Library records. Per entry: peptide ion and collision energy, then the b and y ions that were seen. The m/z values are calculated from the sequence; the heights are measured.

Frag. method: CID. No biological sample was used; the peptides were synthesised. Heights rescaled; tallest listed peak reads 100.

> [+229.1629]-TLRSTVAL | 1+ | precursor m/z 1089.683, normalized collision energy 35
[331.218]=4 b1
[444.302]=10 b2
[600.403]=26 b3
[646.388]=9 y6
[687.435]=8 b4
[759.472]=10 y7
[788.483]=7 b5
[887.551]=19 b6
[958.588]=100 b7

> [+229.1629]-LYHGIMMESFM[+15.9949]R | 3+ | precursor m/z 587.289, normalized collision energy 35
[175.119]=7 y1
[322.154]=33 y2
[343.254]=11 b1
[350.703]=69 b4++
[407.245]=51 b5++
[408.673]=2 y6++
[469.223]=7 y3
[472.765]=69 b6++
[474.193]=42 y7++
[506.318]=31 b2
[530.735]=22 y8++
[538.285]=22 b7++
[556.255]=53 y4
[559.246]=100 y9++
[602.806]=16 b8++
[627.775]=7 y10++
[643.377]=29 b3
[646.322]=9 b9++
[685.297]=24 y5
[700.398]=36 b4
[709.307]=7 y11++
[719.857]=7 b10++
[793.374]=31 b11++
[813.482]=18 b5
[816.338]=38 y6
[944.523]=9 b6
[947.378]=44 y7
[1060.462]=2 y8
[1117.484]=4 y9

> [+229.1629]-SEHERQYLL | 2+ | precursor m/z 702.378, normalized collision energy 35
[245.186]=1 y2
[317.202]=10 b1
[356.677]=3 b4++
[408.249]=1 y3
[434.727]=36 b5++
[446.245]=37 b2
[498.757]=20 b6++
[536.308]=6 y4
[544.280]=2 y8++
[580.288]=78 b7++
[583.304]=28 b3
[636.830]=100 b8++
[692.409]=45 y5
[712.346]=26 b4
[821.452]=10 y6
[868.447]=10 b5
[958.510]=44 y7
[996.506]=2 b6
[1087.553]=11 y8
[1159.569]=3 b7

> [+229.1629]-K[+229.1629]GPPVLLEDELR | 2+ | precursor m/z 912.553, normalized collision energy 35
[288.203]=23 y2
[417.246]=40 y3
[525.857]=13 b6++
[532.273]=23 y4
[582.399]=12 b7++
[587.428]=65 b1
[644.450]=33 b2
[646.921]=8 b8++
[661.315]=7 y5
[704.434]=40 b9++
[741.502]=3 b3
[768.956]=45 b10++
[774.399]=10 y6
[825.498]=27 b11++
[838.555]=1 b4
[887.483]=12 y7
[937.624]=15 b5
[986.552]=2 y8
[1050.708]=13 b6
[1083.604]=6 y9
[1163.792]=14 b7
[1180.657]=38 y10
[1237.679]=100 y11
[1292.834]=35 b8
[1407.861]=86 b9
[1536.904]=39 b10
[1649.988]=24 b11

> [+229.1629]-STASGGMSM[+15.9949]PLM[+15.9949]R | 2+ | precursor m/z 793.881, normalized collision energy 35
[317.202]=30 b1
[322.154]=4 y2
[383.683]=6 y6++
[418.250]=28 b2
[435.238]=4 y3
[449.203]=4 y7++
[477.714]=8 y8++
[489.287]=58 b3
[506.225]=16 y9++
[532.291]=42 y4
[549.741]=8 y10++
[576.319]=50 b4
[585.259]=8 y11++
[633.341]=50 b5
[635.783]=16 y12++
[679.327]=38 y5
[690.362]=44 b6
[766.359]=100 y6
[821.402]=46 b7
[897.399]=8 y7
[908.435]=40 b8
[954.421]=14 y8
[1011.442]=36 y9
[1055.470]=100 b9
[1098.474]=34 y10
[1152.523]=4 b10
[1169.511]=20 y11
[1265.607]=18 b11
[1270.559]=22 y12
[1412.642]=26 b12

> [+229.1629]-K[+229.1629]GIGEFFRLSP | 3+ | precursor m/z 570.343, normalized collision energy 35
[203.103]=5 y2
[294.218]=14 b1++
[322.728]=27 b2++
[379.270]=38 b3++
[407.781]=11 b4++
[448.237]=3 y7++
[472.288]=51 y4
[545.837]=100 b6++
[561.801]=8 y10++
[587.428]=3 b1
[619.356]=43 y5
[697.421]=14 b8++
[753.964]=5 b9++
[757.534]=3 b3
[766.425]=30 y6
[797.479]=8 b10++
[895.467]=3 y7
[952.489]=35 y8
[1065.573]=3 y9
[1122.594]=14 y10

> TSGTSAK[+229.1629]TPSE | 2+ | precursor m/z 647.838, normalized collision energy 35
[189.087]=1 b2
[235.092]=7 y2
[246.108]=2 b3
[332.145]=56 y3
[347.156]=2 b4
[431.745]=4 b7++
[433.193]=50 y4
[434.188]=16 b5
[474.764]=11 y7++
[482.269]=7 b8++
[505.225]=5 b6
[525.287]=4 y8++
[530.795]=9 b9++
[553.798]=35 y9++
[574.311]=30 b10++
[597.314]=11 y10++
[790.451]=35 y5
[861.488]=23 y6
[862.483]=61 b7
[948.520]=18 y7
[963.531]=100 b8
[1049.568]=1 y8
[1147.616]=1 b10

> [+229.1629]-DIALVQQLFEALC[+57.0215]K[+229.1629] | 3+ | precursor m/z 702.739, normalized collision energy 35
[268.657]=1 y2++
[345.197]=1 b1
[360.717]=3 y4++
[376.276]=53 y1
[425.239]=3 y5++
[458.281]=3 b2
[529.318]=3 b3
[536.306]=100 y2
[642.402]=7 b4
[649.390]=31 y3
[683.374]=7 y9++
[720.428]=15 y4
[741.471]=14 b5
[849.470]=10 y5
[869.529]=4 b6
[996.539]=10 y6
[997.588]=11 b7
[1109.623]=3 y7
[1110.672]=10 b8
[1257.740]=1 b9

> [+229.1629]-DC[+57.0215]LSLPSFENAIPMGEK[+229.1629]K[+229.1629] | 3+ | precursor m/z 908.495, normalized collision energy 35
[345.197]=6 b1
[367.270]=5 y2++
[376.276]=4 y1
[460.302]=3 y4++
[505.228]=2 b2
[525.823]=2 y5++
[574.349]=54 y6++
[618.312]=7 b3
[630.891]=8 y7++
[666.410]=5 y8++
[705.344]=11 b4
[723.431]=12 y9++
[733.534]=20 y2
[787.952]=3 y10++
[818.428]=58 b5
[862.576]=6 y3
[915.481]=1 b6
[919.598]=6 y4
[953.529]=20 y13++
[1002.513]=4 b7
[1010.071]=4 y14++
[1050.638]=3 y5
[1053.587]=5 y15++
[1147.691]=100 y6
[1149.581]=29 b8
[1174.605]=4 b17++
[1190.144]=1 y17++
[1260.775]=4 y7
[1278.624]=5 b9
[1331.812]=1 y8
[1392.667]=2 b10
[1445.855]=1 y9
[1463.704]=6 b11
[1576.788]=8 b12

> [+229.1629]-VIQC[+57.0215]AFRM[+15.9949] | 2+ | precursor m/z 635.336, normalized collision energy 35
[322.154]=3 y2
[329.239]=57 b1
[414.678]=6 y6++
[442.323]=31 b2
[469.223]=5 y3
[471.220]=4 y7++
[540.260]=15 y4
[552.813]=100 b7++
[570.381]=61 b3
[700.291]=12 y5
[730.412]=16 b4
[801.449]=43 b5
[828.349]=24 y6
[941.433]=46 y7
[948.517]=36 b6
[1104.619]=1 b7